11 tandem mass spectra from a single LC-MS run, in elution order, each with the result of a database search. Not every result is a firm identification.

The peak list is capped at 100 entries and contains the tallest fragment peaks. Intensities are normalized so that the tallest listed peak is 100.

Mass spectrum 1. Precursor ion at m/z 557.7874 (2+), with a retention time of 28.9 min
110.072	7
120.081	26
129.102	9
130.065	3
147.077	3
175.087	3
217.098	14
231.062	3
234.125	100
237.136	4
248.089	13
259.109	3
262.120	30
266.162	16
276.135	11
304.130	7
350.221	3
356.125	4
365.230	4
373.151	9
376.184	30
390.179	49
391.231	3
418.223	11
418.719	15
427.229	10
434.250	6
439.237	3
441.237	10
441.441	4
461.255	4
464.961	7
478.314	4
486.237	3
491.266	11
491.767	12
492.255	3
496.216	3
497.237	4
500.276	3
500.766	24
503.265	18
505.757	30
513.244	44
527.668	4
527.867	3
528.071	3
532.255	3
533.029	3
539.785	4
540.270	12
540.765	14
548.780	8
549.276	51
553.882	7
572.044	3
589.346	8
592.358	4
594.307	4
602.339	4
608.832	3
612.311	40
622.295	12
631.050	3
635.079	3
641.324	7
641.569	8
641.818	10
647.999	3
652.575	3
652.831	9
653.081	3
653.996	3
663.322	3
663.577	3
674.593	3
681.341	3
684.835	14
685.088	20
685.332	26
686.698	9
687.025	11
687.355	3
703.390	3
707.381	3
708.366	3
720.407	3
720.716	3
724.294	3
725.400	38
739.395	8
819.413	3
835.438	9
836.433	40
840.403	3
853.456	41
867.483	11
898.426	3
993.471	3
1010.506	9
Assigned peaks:
  248.09 y2 +ND
  376.18 y3 +K
  513.24 y4 +H
  612.31 y5 +V
  725.40 y6 +I
  853.46 y7 +Q
  427.23 y7²⁺
  500.77 y8²⁺ +F
  262.12 b2 +NF
  390.18 b3 +Q
  503.27 b4 +I
  602.34 b5 +V
  739.40 b6 +H
  867.48 b7 +K
  434.25 b7²⁺
  491.27 b8²⁺ +N
  231.06 y2-NH3
  496.22 y4-NH3
  594.31 y5-H2O
  707.38 y6-H2O
  708.37 y6-NH3
  835.44 y7-H2O
  836.43 y7-NH3
  418.22 y7-H2O²⁺
  418.72 y7-NH3²⁺
  491.77 y8-H2O²⁺
  492.26 y8-NH3²⁺
  373.15 b3-NH3
  486.24 b4-NH3
  234.13 a2
  548.78 precursor-H2O²⁺
  549.28 precursor-NH3²⁺
  237.14 internal-VH
  266.16 internal-HK
  276.14 internal-FQ
  350.22 internal-IVH
  365.23 internal-VHK
  478.31 internal-IVHK
  110.07 H immonium
  120.08 F immonium
Suggested sequence: NFQIVHKND
P(correct): 99%

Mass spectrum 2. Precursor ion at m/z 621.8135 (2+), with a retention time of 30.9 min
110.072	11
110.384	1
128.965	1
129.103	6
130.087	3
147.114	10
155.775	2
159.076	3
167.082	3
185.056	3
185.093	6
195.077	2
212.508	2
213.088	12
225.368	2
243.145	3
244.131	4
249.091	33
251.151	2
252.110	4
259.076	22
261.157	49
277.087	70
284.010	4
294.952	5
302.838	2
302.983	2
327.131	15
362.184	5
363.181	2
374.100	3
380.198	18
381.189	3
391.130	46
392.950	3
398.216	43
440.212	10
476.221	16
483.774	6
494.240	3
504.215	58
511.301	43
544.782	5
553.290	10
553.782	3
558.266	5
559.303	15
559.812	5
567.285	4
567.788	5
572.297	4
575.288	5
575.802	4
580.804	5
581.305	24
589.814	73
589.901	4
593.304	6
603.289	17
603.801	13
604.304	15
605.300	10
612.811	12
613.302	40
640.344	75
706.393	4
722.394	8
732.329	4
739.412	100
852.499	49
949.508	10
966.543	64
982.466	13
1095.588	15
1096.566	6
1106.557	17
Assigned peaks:
  147.11 y1 +K
  261.16 y2 +N
  398.22 y3 +H
  511.30 y4 +L
  640.34 y5 +E
  739.41 y6 +V
  852.50 y7 +L
  966.54 y8 +N
  483.77 y8²⁺
  1095.59 y9 +E
  277.09 b2 +M(ox)E
  391.13 b3 +N
  504.22 b4 +L
  603.29 b5 +V
  732.33 b6 +E
  982.47 b8 +LH
  129.10 y1-H2O
  130.09 y1-NH3
  243.15 y2-H2O
  244.13 y2-NH3
  381.19 y3-NH3
  722.39 y6-NH3
  949.51 y8-NH3
  213.09 b2-CH4SO
  259.08 b2-H2O
  327.13 b3-CH4SO
  374.10 b3-NH3
  249.09 a2
  476.22 a4
  575.29 a5
  589.81 precursor-CH4SO²⁺
  612.81 precursor-H2O²⁺
  613.30 precursor-NH3²⁺
  251.15 internal-LH
  252.11 internal-HN
  494.24 internal-ELHN
  110.07 H immonium
Suggested sequence: M(ox)ENLVELHNK
P(correct): 99%

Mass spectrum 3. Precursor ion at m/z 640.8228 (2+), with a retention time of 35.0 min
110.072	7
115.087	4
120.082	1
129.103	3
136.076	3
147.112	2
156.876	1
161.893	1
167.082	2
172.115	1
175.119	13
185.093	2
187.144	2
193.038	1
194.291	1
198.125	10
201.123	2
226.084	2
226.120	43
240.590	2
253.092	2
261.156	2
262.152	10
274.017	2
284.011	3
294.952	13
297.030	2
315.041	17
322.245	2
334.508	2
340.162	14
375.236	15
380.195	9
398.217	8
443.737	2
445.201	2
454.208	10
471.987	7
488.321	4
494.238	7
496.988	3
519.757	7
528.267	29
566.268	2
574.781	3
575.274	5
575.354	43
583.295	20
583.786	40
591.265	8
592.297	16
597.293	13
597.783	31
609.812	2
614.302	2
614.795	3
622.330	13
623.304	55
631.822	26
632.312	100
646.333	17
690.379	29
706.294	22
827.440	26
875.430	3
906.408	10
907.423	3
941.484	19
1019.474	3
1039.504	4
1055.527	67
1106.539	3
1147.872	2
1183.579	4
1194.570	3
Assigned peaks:
  175.12 y1 +R
  262.15 y2 +S
  375.24 y3 +L
  488.32 y4 +L
  575.35 y5 +S
  690.38 y6 +D
  827.44 y7 +H
  941.48 y8 +N
  1055.53 y9 +N
  528.27 y9²⁺
  1183.58 y10 +Q
  592.30 y10²⁺
  226.12 b2 +PQ
  340.16 b3 +N
  454.21 b4 +N
  591.27 b5 +H
  706.29 b6 +D
  906.41 b8 +SL
  519.76 y9-NH3²⁺
  583.30 y10-H2O²⁺
  583.79 y10-NH3²⁺
  198.13 a2
  631.82 precursor-H2O²⁺
  632.31 precursor-NH3²⁺
  201.12 internal-SL
  253.09 internal-HD
  110.07 H immonium
Suggested sequence: PQNNHDSLLSR
P(correct): 99%

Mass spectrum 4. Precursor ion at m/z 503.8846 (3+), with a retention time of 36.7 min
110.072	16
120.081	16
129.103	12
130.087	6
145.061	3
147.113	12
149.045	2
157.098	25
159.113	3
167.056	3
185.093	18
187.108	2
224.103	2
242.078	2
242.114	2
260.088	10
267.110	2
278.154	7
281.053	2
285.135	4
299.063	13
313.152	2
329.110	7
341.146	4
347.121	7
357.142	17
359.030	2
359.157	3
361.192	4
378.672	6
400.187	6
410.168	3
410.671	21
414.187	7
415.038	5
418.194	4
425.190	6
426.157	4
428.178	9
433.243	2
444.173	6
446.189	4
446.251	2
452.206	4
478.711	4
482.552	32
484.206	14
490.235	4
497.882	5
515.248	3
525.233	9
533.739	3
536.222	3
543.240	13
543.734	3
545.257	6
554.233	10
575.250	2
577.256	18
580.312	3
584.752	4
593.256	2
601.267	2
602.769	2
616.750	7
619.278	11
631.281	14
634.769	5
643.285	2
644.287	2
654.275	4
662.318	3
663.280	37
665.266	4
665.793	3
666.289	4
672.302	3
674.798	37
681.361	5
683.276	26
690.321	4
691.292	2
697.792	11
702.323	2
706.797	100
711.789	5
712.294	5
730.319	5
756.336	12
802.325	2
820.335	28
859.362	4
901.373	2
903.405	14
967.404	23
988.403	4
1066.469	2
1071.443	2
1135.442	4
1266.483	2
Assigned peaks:
  147.11 y1 +K
  278.15 y2 +M
  425.19 y3 +M(ox)
  554.23 y4 +E
  683.28 y5 +E
  820.34 y6 +H
  410.67 y6²⁺
  967.40 y7 +F
  484.21 y7²⁺
  1066.47 y8 +V
  533.74 y8²⁺
  577.26 y9²⁺ +S
  634.77 y10²⁺ +D
  663.28 y11²⁺ +G
  706.80 y12²⁺ +S
  185.09 b2 +PS
  242.11 b3 +G
  357.14 b4 +D
  444.17 b5 +S
  543.24 b6 +V
  414.19 b8²⁺ +FH
  478.71 b9²⁺ +E
  616.75 b11²⁺ +EM(ox)
  129.10 y1-H2O
  130.09 y1-NH3
  361.19 y3-CH4SO
  490.24 y4-CH4SO
  536.22 y4-H2O
  619.28 y5-CH4SO
  665.27 y5-H2O
  756.34 y6-CH4SO
  802.33 y6-H2O
  378.67 y6-CH4SO²⁺
  903.41 y7-CH4SO
  452.21 y7-CH4SO²⁺
  545.26 y9-CH4SO²⁺
  602.77 y10-CH4SO²⁺
  631.28 y11-CH4SO²⁺
  654.28 y11-H2O²⁺
  674.80 y12-CH4SO²⁺
  697.79 y12-H2O²⁺
  224.10 b3-H2O
  525.23 b6-H2O
  672.30 b7-H2O
  157.10 a2
  515.25 a6
  482.55 precursor-CH4SO³⁺
  497.88 precursor-H2O³⁺
  145.06 internal-SG
  159.11 internal-SV-CO
  187.11 internal-SV
  242.08 internal-SGD-H2O
  260.09 internal-SGD
  267.11 internal-HE
  285.14 internal-FH
  347.12 internal-SGDS
  359.16 internal-GDSV
  110.07 H immonium
  120.08 F immonium
Suggested sequence: PSGDSVFHEEM(ox)MK
P(correct): 98%

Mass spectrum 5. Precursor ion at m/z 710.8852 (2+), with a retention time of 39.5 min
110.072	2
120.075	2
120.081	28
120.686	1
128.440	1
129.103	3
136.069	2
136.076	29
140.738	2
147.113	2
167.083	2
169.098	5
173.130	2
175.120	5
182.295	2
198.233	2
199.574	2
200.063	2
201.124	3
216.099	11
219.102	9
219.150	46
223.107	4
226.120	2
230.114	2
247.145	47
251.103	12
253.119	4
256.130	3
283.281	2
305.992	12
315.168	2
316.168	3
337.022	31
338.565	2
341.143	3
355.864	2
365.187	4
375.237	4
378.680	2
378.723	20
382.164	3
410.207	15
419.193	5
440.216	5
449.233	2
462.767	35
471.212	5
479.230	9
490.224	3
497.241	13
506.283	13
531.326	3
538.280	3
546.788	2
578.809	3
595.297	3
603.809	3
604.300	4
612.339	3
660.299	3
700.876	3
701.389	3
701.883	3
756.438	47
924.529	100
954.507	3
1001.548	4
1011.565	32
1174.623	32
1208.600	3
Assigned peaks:
  175.12 y1 +R
  375.24 y3 +TV
  531.33 y5 +GV
  756.44 y7 +PQ
  378.72 y7²⁺
  924.53 y9 +PA
  462.77 y9²⁺
  1011.57 y10 +S
  506.28 y10²⁺
  1174.62 y11 +Y
  247.15 b2 +FV
  410.21 b3 +Y
  497.24 b4 +S
  578.81 y11-H2O²⁺
  479.23 b4-H2O
  219.15 a2
  701.88 precursor-H2O²⁺
  169.10 internal-PA
  173.13 internal-VT-CO
  201.12 internal-VT
  223.11 internal-YS-CO
  226.12 internal-PQ
  251.10 internal-YS
  256.13 internal-SPA
  419.19 internal-YSPA
  120.08 F immonium
  136.08 Y immonium
Suggested sequence: FVYSPAPQGVTVR
P(correct): 99%

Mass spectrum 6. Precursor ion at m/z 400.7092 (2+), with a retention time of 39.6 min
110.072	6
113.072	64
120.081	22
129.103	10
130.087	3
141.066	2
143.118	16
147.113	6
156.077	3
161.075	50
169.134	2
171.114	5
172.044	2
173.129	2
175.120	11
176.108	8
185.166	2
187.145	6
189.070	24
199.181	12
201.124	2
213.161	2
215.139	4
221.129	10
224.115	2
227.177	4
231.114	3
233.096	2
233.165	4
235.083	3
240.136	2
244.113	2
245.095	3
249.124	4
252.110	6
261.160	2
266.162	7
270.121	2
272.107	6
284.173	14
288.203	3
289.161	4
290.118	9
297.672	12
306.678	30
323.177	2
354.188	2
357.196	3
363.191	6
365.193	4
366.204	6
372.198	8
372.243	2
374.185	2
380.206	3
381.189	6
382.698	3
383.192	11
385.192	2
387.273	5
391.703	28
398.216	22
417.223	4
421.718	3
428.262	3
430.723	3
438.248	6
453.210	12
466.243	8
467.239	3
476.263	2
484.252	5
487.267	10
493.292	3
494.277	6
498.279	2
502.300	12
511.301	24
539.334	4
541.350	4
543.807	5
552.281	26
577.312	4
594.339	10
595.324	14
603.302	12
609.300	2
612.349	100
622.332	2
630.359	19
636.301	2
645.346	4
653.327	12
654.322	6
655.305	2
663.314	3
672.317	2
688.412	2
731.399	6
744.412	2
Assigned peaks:
  147.11 y1 +K
  284.17 y2 +H
  398.22 y3 +N
  511.30 y4 +L
  612.35 y5 +T
  306.68 y5²⁺
  372.20 y6²⁺ +M
  189.07 b2 +GM
  290.12 b3 +T
  129.10 y1-H2O
  130.09 y1-NH3
  266.16 y2-H2O
  380.21 y3-H2O
  381.19 y3-NH3
  493.29 y4-H2O
  494.28 y4-NH3
  594.34 y5-H2O
  595.32 y5-NH3
  297.67 y5-H2O²⁺
  363.19 y6-H2O²⁺
  272.11 b3-H2O
  385.19 b4-H2O
  161.08 a2
  391.70 precursor-H2O²⁺
  187.15 internal-TL-CO
  215.14 internal-TL
  224.12 internal-NH-CO
  233.10 internal-MT
  252.11 internal-NH
  365.19 internal-LNH
  466.24 internal-TLNH
  110.07 H immonium
Suggested sequence: GMTLNHK
P(correct): 99%

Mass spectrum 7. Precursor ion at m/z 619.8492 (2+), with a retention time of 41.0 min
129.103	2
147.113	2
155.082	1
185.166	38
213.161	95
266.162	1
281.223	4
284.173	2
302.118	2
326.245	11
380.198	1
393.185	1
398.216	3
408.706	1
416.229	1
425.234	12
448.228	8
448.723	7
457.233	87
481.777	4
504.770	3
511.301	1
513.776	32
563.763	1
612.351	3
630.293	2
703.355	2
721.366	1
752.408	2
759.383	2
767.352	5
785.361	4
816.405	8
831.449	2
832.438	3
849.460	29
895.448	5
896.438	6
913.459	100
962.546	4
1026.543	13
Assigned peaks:
  147.11 y1 +K
  284.17 y2 +H
  398.22 y3 +N
  511.30 y4 +L
  612.35 y5 +T
  759.38 y6 +M(ox)
  380.20 y6²⁺
  816.41 y7 +G
  408.71 y7²⁺
  913.46 y8 +P
  457.23 y8²⁺
  1026.54 y9 +I
  513.78 y9²⁺
  213.16 b2 +VI
  326.25 b3 +I
  129.10 y1-H2O
  266.16 y2-H2O
  752.41 y7-CH4SO
  849.46 y8-CH4SO
  895.45 y8-H2O
  896.44 y8-NH3
  425.23 y8-CH4SO²⁺
  448.23 y8-H2O²⁺
  448.72 y8-NH3²⁺
  962.55 y9-CH4SO
  481.78 y9-CH4SO²⁺
  504.77 y9-H2O²⁺
  185.17 a2
  155.08 internal-PG
  302.12 internal-PGM(ox)
  630.29 internal-PGM(ox)TLN
Suggested sequence: VIIPGM(ox)TLNHK
P(correct): 90%

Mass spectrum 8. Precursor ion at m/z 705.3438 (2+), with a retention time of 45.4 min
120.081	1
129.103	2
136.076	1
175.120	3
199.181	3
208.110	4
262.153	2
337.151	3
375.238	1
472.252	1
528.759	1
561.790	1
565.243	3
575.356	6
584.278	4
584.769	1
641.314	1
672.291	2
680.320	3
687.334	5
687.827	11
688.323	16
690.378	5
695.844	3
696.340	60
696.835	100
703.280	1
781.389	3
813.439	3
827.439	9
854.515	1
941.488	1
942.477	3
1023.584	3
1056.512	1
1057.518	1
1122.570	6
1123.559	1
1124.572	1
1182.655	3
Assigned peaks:
  175.12 y1 +R
  262.15 y2 +S
  375.24 y3 +L
  575.36 y5 +SL
  690.38 y6 +D
  827.44 y7 +H
  941.49 y8 +N
  1056.51 y9 +N(deam)
  528.76 y9²⁺
  641.31 y11²⁺ +PQ
  584.28 y10-NH3²⁺
  208.11 b2-H2O
  337.15 b3-NH3
  565.24 b5-H2O
  703.28 b6-NH3
  696.34 precursor-H2O²⁺
  696.84 precursor-NH3²⁺
  1057.52 y9 iso1
Suggested sequence: QPQN(deam)NHDSLLSR
P(correct): 55%
Other candidates: QPQNN(deam)HDSLLSR, 40%

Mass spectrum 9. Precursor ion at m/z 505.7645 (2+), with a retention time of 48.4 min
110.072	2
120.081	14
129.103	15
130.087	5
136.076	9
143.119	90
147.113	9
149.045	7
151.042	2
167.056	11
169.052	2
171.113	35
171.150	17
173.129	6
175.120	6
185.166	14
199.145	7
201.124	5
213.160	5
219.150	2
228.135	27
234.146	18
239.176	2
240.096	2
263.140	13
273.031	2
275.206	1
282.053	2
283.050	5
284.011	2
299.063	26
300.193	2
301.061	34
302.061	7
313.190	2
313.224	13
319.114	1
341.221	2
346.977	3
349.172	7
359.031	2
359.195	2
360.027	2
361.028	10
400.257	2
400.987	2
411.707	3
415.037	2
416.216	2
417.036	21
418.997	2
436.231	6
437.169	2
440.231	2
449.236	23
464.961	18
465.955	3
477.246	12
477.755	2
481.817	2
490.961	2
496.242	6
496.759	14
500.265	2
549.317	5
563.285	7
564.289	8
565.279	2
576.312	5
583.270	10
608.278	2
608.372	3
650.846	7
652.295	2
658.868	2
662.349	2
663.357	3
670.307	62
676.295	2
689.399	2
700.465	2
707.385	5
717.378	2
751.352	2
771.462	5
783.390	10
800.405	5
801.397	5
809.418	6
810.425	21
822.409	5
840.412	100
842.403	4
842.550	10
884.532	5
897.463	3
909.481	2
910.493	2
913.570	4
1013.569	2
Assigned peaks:
  147.11 y1 +K
  234.15 y2 +S
  349.17 y3 +D
  496.24 y4 +F
  583.27 y5 +S
  670.31 y6 +S
  783.39 y7 +L
  840.41 y8 +G
  171.11 b2 +GI
  228.14 b3 +G
  341.22 b4 +L
  662.35 b7 +SSF
  129.10 y1-H2O
  130.09 y1-NH3
  652.30 y6-H2O
  822.41 y8-H2O
  411.71 y8-H2O²⁺
  143.12 a2
  313.22 a4
  496.76 precursor-H2O²⁺
  173.13 internal-LS-CO
  201.12 internal-LS
  437.17 internal-SSFD
  120.08 F immonium
Suggested sequence: GIGLSSFDSK
P(correct): 99%

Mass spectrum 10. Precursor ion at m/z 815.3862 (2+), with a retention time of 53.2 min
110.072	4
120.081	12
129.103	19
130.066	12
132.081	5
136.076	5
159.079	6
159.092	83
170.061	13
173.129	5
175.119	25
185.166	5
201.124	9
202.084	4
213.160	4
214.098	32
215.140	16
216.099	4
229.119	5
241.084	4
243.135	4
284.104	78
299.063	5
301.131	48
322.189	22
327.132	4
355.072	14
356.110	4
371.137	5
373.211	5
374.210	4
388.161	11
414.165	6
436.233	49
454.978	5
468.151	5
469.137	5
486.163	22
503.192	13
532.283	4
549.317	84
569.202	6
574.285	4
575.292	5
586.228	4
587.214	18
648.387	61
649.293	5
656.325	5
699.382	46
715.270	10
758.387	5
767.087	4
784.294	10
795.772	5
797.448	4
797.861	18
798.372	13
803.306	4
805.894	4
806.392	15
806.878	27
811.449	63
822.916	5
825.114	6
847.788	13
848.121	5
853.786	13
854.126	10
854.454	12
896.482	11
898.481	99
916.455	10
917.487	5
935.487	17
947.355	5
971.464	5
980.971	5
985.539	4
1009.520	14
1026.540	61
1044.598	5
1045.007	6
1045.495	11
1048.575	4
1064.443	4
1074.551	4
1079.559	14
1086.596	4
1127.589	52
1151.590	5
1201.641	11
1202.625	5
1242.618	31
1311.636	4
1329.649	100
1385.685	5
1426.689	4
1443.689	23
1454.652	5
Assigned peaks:
  175.12 y1 +R
  322.19 y2 +F
  436.23 y3 +N
  549.32 y4 +L
  648.39 y5 +V
  811.45 y6 +Y
  898.48 y7 +S
  1026.54 y8 +Q
  1127.59 y9 +T
  1242.62 y10 +D
  1329.65 y11 +S
  1443.69 y12 +N
  301.13 b2 +WN
  388.16 b3 +S
  503.19 b4 +D
  1009.52 y8-NH3
  1311.64 y11-H2O
  656.33 y11-H2O²⁺
  284.10 b2-NH3
  371.14 b3-NH3
  486.16 b4-NH3
  586.23 b5-H2O
  587.21 b5-NH3
  715.27 b6-NH3
  1064.44 b9-NH3
  806.39 precursor-H2O²⁺
  806.88 precursor-NH3²⁺
  185.17 internal-VL-CO
  202.08 internal-NS
  213.16 internal-VL
  216.10 internal-QS
  120.08 F immonium
  136.08 Y immonium
  159.09 W immonium
Suggested sequence: WNSDTQSYVLNFR
P(correct): 99%

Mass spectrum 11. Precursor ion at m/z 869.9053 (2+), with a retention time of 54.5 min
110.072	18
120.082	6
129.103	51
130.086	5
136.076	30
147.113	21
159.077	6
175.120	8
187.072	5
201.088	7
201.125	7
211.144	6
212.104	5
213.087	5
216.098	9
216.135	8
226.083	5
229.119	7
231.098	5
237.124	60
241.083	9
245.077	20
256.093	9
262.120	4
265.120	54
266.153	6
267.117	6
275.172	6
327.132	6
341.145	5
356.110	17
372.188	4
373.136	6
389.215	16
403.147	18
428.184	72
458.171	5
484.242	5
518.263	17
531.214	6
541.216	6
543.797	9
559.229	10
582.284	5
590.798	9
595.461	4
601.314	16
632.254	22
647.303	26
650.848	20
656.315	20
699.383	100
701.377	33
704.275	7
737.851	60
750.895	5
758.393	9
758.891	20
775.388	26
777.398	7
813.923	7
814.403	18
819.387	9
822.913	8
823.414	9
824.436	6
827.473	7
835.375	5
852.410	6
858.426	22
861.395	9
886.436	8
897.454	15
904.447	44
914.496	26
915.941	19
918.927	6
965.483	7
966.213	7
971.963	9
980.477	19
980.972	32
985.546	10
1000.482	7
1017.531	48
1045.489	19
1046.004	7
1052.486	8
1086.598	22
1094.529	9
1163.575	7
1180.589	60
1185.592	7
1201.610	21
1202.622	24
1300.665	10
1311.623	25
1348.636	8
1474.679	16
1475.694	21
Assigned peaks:
  147.11 y1 +K
  275.17 y2 +Q
  389.22 y3 +N
  518.26 y4 +E
  647.30 y5 +E
  775.39 y6 +K
  904.45 y7 +E
  1017.53 y8 +L
  1180.59 y9 +Y
  590.80 y9²⁺
  1311.62 y10 +M
  656.32 y10²⁺
  1474.68 y11 +Y
  737.85 y11²⁺
  819.39 y12²⁺ +Y
  265.12 b2 +TY
  428.18 b3 +Y
  559.23 b4 +M
  835.38 b6 +YL
  129.10 y1-H2O
  130.09 y1-NH3
  372.19 y3-NH3
  886.44 y7-H2O
  1000.48 y8-NH3
  1163.58 y9-NH3
  582.28 y9-NH3²⁺
  541.22 b4-H2O
  704.28 b5-H2O
  237.12 a2
  861.40 precursor-NH3²⁺
  373.14 internal-EEN
  136.08 Y immonium
  1475.69 y11 iso1
Suggested sequence: TYYMYLEKEENQK
P(correct): 99%

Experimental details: Taxon: Homo sapiens. Fragmentation was done with HCD.